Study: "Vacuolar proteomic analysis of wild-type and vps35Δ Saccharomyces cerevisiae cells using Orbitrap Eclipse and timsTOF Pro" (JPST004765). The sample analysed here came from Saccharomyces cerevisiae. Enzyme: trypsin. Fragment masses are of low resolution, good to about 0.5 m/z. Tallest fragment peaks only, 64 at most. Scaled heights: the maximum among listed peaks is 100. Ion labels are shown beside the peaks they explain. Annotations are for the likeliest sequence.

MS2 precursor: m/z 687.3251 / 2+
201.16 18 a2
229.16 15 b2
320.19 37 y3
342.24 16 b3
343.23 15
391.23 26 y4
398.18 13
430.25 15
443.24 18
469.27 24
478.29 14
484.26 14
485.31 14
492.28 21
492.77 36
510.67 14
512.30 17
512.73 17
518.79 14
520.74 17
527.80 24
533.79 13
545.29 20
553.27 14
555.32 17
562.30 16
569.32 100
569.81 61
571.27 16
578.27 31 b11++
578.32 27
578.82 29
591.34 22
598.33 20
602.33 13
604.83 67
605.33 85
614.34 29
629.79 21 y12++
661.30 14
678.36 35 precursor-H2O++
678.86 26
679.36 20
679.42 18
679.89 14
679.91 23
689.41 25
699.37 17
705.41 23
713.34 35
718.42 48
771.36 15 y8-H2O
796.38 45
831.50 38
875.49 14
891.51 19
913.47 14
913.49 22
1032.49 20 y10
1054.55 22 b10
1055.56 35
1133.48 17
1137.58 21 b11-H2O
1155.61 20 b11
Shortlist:
1. DLIDKPDDAATAE [0.98]
Chemical formula: C57H92N14O25 | Monoisotopic mass: 1372.6358 Da | Precursor error: -0.1 ppm | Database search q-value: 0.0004 | Source protein: Processing of GAS1 and ALP protein 2 (PGA2, P53903) | Neutral mass: 1372.636 Da | Order not fixed by the main ion series: D4-A9, A12-E13